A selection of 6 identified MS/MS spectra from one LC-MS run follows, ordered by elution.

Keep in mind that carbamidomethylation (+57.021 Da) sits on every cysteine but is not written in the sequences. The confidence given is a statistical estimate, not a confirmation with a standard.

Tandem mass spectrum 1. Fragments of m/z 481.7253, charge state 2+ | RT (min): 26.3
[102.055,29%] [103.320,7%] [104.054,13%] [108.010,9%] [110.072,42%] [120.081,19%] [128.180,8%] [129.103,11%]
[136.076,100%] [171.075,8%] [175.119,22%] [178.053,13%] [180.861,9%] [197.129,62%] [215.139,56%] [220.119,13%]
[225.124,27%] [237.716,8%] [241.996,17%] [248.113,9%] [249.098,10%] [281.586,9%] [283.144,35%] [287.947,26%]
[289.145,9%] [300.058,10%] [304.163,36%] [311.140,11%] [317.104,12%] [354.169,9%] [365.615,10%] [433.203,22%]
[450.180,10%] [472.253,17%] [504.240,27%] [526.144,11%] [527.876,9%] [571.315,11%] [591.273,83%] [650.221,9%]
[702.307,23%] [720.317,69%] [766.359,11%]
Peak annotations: y1 (175.12), y2 (304.16), y3 (433.20), y4 (504.24), y5 (591.27), y6 (720.32), y6-H2O (702.31), b2-H2O (225.12), b3-H2O (354.17), a1 (102.06), a2 (215.14)
Plausible peptides: {"ELESAEER": "99%"}
Molecular formula: C38H63N11O18 | Cleavages seen: 6 of 7

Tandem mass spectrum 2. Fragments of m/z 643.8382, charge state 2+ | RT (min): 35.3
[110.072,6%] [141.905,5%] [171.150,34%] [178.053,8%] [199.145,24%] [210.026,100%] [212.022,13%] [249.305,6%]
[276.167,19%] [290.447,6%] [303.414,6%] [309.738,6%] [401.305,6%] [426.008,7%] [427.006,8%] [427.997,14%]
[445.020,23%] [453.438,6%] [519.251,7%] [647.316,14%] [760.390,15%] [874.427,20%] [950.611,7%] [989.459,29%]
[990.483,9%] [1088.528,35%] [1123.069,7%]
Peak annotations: y2 (276.17), y4 (519.25), y5 (647.32), y6 (760.39), y7 (874.43), y8 (989.46), y9 (1088.53), b2 (199.15), a2 (171.15)
Plausible peptides: {"VVVDNLQQDTR": "99%"}
Molecular formula: C53H91N17O20 | Cleavages seen: 7 of 10

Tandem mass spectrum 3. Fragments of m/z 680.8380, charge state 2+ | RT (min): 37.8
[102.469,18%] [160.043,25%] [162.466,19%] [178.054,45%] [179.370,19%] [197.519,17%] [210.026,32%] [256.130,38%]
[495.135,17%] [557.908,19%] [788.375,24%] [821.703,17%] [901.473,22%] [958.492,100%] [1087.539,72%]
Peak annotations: y6 (788.38), y7 (901.47), y8 (958.49), y9 (1087.54), b3-H2O (256.13)
Plausible peptides: {"SSVEGLNQEIER": "90%"}
Molecular formula: C55H93N17O23 | Cleavages seen: 4 of 11

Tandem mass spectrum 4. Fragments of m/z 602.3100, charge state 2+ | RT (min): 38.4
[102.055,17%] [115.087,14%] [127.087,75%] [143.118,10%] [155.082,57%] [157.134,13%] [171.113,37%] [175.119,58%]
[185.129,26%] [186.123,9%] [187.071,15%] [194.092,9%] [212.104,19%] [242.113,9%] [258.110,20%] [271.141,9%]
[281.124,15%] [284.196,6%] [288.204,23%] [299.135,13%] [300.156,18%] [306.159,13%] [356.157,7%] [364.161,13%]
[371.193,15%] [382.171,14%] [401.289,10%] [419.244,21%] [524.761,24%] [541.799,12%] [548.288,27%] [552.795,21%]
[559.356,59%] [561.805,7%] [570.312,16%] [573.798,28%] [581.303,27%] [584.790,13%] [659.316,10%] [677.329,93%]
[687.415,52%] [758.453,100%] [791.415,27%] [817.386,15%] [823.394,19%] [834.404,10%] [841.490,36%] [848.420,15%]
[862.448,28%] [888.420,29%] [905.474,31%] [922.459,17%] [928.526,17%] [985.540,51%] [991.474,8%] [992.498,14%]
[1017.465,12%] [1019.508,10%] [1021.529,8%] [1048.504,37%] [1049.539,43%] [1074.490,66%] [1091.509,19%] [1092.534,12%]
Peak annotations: y1 (175.12), y2 (306.16), y3 (419.24), y4 (548.29), y5 (677.33), b2 (171.11), b3 (300.16), b4 (371.19), y5-H2O (659.32), a2 (143.12), Imm-E (102.06)
Plausible peptides: {"IGEAREELMR": "98%"}
Molecular formula: C49H86N16O17S | Cleavages seen: 8 of 9

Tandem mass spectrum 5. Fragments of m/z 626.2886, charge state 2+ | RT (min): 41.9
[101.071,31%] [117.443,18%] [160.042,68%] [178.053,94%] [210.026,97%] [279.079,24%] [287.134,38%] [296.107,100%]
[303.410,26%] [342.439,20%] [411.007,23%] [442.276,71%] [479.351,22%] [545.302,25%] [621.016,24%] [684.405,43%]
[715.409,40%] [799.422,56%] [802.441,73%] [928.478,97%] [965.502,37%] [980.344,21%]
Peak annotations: y4 (442.28), y6 (684.41), y7 (799.42), y8 (928.48), a2 (296.11)
Plausible peptides: {"CYEDLEPIGR": "90%"}
Molecular formula: C53H82N14O19S | Cleavages seen: 4 of 9

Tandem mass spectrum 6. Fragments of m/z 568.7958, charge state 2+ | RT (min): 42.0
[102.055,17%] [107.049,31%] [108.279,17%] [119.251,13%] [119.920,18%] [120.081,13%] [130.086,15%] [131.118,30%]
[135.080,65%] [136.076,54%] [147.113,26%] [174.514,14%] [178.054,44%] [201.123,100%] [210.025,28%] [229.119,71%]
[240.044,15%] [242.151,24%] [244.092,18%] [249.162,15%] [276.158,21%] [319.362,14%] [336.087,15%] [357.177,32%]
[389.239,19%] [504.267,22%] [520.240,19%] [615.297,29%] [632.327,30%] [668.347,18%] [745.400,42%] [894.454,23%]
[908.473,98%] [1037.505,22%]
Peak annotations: y1 (147.11), y2 (276.16), y3 (389.24), y4 (504.27), y5 (632.33), y6 (745.40), y7 (908.47), y8 (1037.51), b2 (229.12), y1-NH3 (130.09), y5-NH3 (615.30), a2 (201.12), internal LQ (242.15), internal QD (244.09), internal LQD (357.18), internal YLQD (520.24), Imm-E (102.06), Imm-Y (136.08)
Plausible peptides: {"VEYLQDIEK": "99%"}
Molecular formula: C51H81N11O18 | Cleavages seen: 8 of 8

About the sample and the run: Digestion of the proteins employed trypsin. Data were collected with HCD fragmentation on Q Exactive.